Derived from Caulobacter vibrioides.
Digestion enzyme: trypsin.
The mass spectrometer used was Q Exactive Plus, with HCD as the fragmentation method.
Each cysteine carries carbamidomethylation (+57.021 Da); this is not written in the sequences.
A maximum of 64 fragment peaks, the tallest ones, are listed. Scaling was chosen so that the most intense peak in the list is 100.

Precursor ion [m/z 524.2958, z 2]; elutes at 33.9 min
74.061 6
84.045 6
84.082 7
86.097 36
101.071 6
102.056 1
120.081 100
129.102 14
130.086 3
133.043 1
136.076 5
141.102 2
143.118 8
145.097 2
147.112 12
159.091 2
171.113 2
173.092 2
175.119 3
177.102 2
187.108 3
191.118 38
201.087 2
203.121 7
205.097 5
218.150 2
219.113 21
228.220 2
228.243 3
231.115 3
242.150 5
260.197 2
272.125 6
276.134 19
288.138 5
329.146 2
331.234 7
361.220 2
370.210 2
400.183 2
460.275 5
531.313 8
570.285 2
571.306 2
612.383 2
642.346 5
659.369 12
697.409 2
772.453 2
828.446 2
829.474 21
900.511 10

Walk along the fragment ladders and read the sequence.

For precursor m/z 524.2958 and charge 2+: neutral mass 1046.577 Da.

y ions, from the C-terminus, starting at water plus a proton (19.018):
y1 147.112: +128.094 = K
y2 260.197: +113.085 = L/I
y3 331.234: +71.037 = A
y4 460.275: +129.041 = E
y5 531.313: +71.038 = A
y6 659.369: +128.056 = Q
y7 772.453: +113.084 = L/I
y8 829.474: +57.021 = G
y9 900.511: +71.037 = A
Gap between the last y ion and the whole peptide (MH+): 147.07 = F

b series, read from the N-terminus, starting from a proton (1.007):
b2 219.113: +218.106 = a mass that would fit A + F
b3 276.134: +57.021 = G

The peptide in the match is FAGLQAEALK, at 1046.576 Da by calculation. Telling L from I takes more than these masses.

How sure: 99%
Assigned peaks: 84.05 [immonium E-H2O]; 84.08 [immonium K-NH3]; 86.10 [immonium L/I]; 101.07 [immonium Q]; 102.06 [immonium E]; 120.08 [immonium F]; 129.10 [y1-H2O]; 130.09 [y1-NH3]; 143.12 [internal-GL-CO]; 147.11 [y1]; 171.11 [internal-GL]; 173.09 [internal-AE-CO]; 191.12 [a2]; 201.09 [internal-AE]; 219.11 [b2]; 242.15 [internal-LQ]; 260.20 [y2]; 272.13 [internal-AEA]; 276.13 [b3]; 329.15 [internal-QAE]; 331.23 [y3]; 370.21 [internal-AGLQ]; 400.18 [internal-QAEA]; 460.28 [y4]; 531.31 [y5]; 642.35 [y6-NH3]; 659.37 [y6]; 772.45 [y7]; 829.47 [y8]; 900.51 [y9]